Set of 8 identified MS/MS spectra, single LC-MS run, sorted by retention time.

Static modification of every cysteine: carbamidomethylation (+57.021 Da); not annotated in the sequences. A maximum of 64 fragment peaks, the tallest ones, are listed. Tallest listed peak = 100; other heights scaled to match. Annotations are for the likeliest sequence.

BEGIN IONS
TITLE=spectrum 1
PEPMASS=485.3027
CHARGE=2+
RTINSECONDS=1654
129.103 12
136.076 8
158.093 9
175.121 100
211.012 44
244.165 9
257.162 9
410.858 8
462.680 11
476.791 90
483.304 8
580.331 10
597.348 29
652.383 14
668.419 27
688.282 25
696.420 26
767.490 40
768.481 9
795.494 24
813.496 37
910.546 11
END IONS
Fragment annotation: 175.121 [y1 +R], 813.496 [y8], 483.304 [b5], 597.348 [b6 +N], 696.420 [b7 +V], 795.494 [b8 +V], 158.093 [y1-NH3], 257.162 [y2-NH3], 580.331 [b6-NH3], 668.419 [a7], 767.490 [a8], 476.791 [parent-NH3++]
Peptide matches:
#1 RGGVLNVVR (confident, 99%)

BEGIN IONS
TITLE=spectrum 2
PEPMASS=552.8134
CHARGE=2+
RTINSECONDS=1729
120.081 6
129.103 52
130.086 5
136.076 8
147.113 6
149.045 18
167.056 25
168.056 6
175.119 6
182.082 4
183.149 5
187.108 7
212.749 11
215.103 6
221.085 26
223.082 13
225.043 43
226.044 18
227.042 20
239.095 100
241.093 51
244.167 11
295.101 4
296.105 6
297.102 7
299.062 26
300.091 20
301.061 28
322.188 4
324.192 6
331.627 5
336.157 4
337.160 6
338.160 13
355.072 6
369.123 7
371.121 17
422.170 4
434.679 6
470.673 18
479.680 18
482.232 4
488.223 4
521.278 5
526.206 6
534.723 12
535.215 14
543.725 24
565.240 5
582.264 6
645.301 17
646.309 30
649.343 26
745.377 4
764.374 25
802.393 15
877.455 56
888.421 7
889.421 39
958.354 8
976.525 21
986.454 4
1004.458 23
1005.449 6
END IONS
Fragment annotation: 175.119 [y1 +R], 322.188 [y2 +F], 649.343 [y6], 764.374 [y7 +D], 877.455 [y8 +L], 976.525 [y9 +V], 120.081 [imm. F]
Peptide matches:
#1 KVLDQAAGFR (fairly confident, 90%)

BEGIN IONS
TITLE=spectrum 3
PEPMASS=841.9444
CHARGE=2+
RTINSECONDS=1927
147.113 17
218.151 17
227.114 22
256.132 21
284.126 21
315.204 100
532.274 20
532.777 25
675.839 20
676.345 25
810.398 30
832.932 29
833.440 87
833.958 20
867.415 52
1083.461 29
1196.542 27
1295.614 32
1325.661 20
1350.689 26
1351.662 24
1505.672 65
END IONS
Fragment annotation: 147.113 [y1 +K], 218.151 [y2 +A], 315.204 [y3 +P], 810.398 [b7], 867.415 [b8 +G], 532.274 [b10++ +PV], 1325.661 [y13-NH3], 227.114 [b2-NH3], 1350.689 [b13-H2O], 1351.662 [b13-NH3], 675.839 [b13-H2O++], 832.932 [parent-H2O++], 833.440 [parent-NH3++], 256.132 [int(GTP)], 532.777 [b10++ 13C], 676.345 [b13-H2O++ 13C]
Peptide matches:
#1 SRPGFQHGPVFGTPAK (fairly confident, 90%)

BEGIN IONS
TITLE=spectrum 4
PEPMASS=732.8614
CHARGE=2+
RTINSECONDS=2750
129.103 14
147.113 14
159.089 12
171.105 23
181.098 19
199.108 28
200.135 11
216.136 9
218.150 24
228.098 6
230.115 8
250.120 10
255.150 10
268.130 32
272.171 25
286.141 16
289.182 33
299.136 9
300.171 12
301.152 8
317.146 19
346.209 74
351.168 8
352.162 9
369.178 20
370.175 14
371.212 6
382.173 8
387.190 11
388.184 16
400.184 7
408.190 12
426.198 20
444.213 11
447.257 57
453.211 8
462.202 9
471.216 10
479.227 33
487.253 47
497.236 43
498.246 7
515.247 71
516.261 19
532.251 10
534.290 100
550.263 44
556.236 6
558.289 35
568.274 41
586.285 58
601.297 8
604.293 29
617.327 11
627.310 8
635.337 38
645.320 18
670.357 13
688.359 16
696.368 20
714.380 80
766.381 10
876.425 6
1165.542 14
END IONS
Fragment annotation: 556.236 [y5], 766.381 [y7 +PL], 1165.542 [y11], 300.171 [b2 +WL], 371.212 [b3 +A], 272.171 [a2], 159.089 [imm. W]
Peptide matches:
#1 WLAAQEPLHEAAE (fairly confident, 90%)

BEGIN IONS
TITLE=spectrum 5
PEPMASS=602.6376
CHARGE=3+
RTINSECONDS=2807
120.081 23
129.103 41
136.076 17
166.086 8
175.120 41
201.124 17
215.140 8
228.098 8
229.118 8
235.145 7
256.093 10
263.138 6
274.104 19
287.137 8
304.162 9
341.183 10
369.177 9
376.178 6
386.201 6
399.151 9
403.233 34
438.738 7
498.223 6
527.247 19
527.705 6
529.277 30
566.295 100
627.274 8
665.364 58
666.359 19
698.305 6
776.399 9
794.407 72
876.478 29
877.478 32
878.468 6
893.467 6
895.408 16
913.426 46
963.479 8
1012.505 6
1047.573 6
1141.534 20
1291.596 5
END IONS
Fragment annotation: 175.120 [y1 +R], 304.162 [y2 +E], 403.233 [y3 +V], 566.295 [y4 +Y], 665.364 [y5 +V], 794.407 [y6 +E], 893.467 [y7 +V], 274.104 [b3 +DGT], 913.426 [b9], 1012.505 [b10 +V], 1141.534 [b11 +E], 287.137 [y2-NH3], 386.201 [y3-NH3], 776.399 [y6-H2O], 256.093 [b3-H2O], 369.177 [b4-H2O], 895.408 [b9-H2O], 201.124 [int(EV-CO)], 215.140 [int(TL)], 229.118 [int(EV)], 235.145 [int(VY-CO)], 263.138 [int(VY)], 399.151 [int(PGDE)], 498.223 [int(PGDEV)], 136.076 [imm. Y]
Peptide matches:
#1 DGTLKPGDEVEVYVER (confident, 99%)

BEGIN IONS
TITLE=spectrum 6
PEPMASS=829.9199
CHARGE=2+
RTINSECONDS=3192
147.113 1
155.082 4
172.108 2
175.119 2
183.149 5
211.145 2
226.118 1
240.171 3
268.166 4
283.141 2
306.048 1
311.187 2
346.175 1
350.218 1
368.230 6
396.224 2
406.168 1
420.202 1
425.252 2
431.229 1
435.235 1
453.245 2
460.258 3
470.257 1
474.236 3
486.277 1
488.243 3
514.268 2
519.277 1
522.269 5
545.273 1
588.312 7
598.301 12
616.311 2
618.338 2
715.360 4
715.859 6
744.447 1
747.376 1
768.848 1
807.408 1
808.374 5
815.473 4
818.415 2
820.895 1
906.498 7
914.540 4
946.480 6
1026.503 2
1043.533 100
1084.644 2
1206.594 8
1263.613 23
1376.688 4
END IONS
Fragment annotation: 175.119 [y1 +R], 420.202 [y3 +NM], 519.277 [y4 +V], 618.338 [y5 +V], 747.376 [y6 +E], 818.415 [y7 +A], 946.480 [y9 +GA], 1043.533 [y10 +P], 522.269 [y10++], 1206.594 [y11 +Y], 1263.613 [y12 +G], 1376.688 [y13 +I], 283.141 [b4], 396.224 [b5 +I], 453.245 [b6 +G], 616.311 [b7 +Y], 1026.503 [y10-NH3], 435.235 [b6-H2O], 598.301 [b7-H2O], 368.230 [a5], 425.252 [a6], 588.312 [a7], 155.082 [int(GP)], 183.149 [int(PI-CO)], 211.145 [int(PI)], 226.118 [int(AGP)], 268.166 [int(GPI)], 431.229 [int(PIGY)]
Peptide matches:
#1 GAGPIGYPGAAEVVNMR (confident, 99%)

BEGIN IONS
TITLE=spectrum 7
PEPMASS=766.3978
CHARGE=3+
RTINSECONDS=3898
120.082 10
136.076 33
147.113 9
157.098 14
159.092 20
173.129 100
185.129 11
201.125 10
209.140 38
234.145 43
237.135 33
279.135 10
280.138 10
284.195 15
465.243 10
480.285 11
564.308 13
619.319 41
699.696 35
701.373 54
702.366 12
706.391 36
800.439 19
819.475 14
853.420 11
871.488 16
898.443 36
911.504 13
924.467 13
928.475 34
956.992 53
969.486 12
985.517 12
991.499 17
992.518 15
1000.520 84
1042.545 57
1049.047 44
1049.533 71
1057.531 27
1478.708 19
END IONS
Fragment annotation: 564.308 [y4], 701.373 [y5 +H], 800.439 [y6 +V], 871.488 [y7 +A], 985.517 [y8 +N], 1042.545 [y9 +G], 1478.708 [y13], 237.135 [b2 +HV], 465.243 [b4 +EV], 706.391 [b6 +QI], 819.475 [b7 +L], 619.319 [b11-H2O++], 209.140 [a2], 284.195 [int(ILG)], 120.082 [imm. F], 136.076 [imm. Y]
Peptide matches:
#1 HVEVQILGDTYGNAVHLFER (confident, 99%)

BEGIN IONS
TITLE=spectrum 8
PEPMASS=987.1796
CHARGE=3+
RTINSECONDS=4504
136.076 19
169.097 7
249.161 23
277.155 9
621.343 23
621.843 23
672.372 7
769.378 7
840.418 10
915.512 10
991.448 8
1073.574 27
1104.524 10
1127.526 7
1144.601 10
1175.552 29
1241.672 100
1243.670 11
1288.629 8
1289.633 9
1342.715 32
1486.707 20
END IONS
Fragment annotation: 915.512 [y9], 1073.574 [y11 +SA], 1144.601 [y12 +A], 1241.672 [y13 +P], 621.343 [y13++], 1342.715 [y14 +T], 277.155 [b2 +LY], 991.448 [b8], 1104.524 [b9 +L], 1175.552 [b10 +A], 1288.629 [b11 +I], 1486.707 [b13-H2O], 249.161 [a2], 169.097 [int(PA)], 136.076 [imm. Y], 621.843 [y13++ 13C], 1289.633 [b11 13C]
Peptide matches:
#1 LYADYPHMLAIDTITPASADDLVALAAK (fairly confident, 90%)

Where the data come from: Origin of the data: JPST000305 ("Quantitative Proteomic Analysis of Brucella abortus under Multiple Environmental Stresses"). The sample analysed here came from Brucella abortus. Sample conditions: strain: 104-M; material: cells. The digesting enzyme was trypsin. The mass spectrometer was Q Exactive.